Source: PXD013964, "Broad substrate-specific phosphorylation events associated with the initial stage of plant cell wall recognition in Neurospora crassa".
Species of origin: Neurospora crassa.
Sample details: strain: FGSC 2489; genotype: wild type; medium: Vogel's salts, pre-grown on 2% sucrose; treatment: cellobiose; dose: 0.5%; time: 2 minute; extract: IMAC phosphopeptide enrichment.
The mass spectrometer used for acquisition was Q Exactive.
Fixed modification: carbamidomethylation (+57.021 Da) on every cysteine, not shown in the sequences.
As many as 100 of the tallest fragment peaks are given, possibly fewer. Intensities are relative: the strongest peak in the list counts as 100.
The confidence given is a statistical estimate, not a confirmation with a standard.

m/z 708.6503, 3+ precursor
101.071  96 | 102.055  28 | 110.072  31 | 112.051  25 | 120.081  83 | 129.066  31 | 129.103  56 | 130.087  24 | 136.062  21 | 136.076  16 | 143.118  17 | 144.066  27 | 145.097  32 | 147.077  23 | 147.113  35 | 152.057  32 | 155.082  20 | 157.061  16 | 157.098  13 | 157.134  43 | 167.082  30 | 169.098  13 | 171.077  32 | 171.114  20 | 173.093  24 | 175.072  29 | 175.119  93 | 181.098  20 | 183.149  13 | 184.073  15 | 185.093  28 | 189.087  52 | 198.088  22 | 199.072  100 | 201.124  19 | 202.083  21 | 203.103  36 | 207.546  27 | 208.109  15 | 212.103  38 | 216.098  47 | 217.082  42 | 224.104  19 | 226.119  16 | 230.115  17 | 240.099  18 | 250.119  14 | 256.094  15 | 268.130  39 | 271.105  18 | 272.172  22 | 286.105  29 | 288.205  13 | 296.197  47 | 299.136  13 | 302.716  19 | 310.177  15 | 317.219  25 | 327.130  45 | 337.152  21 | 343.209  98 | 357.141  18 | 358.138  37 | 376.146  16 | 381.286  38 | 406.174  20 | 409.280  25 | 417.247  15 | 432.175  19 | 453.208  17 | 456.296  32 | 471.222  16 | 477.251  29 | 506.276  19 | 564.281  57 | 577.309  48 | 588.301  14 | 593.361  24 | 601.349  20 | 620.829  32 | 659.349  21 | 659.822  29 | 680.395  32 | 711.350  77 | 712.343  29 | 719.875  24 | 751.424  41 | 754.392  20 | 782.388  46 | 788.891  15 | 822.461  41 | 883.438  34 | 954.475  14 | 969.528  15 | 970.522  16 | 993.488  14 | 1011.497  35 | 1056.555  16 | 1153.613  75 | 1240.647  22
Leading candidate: SSNSLVTDS[Phospho]AAGATAFSCGLK (0.75); alternatively SSNSLVT[Phospho]DSAAGATAFSCGLK (0.20)
The site of the modification is ambiguous.
Observed mass: 2122.929 Da
Peak assignments under the best match:
120.081 imm(F)
129.103 y1-H2O
130.087 y1-NH3
147.077 a2
147.113 y1
157.061 b2-H2O
175.072 b2
212.103 internal GAT-H2O
230.115 internal GAT
271.105 b3-H2O
317.219 y3
358.138 b4-H2O
376.146 b4
471.222 b5-H2O
477.251 y4
564.281 y5
588.301 b6
711.350 y6
712.343 y6 13C
782.388 y7
883.438 y8
954.475 y9
993.488 y10-H2O
1011.497 y10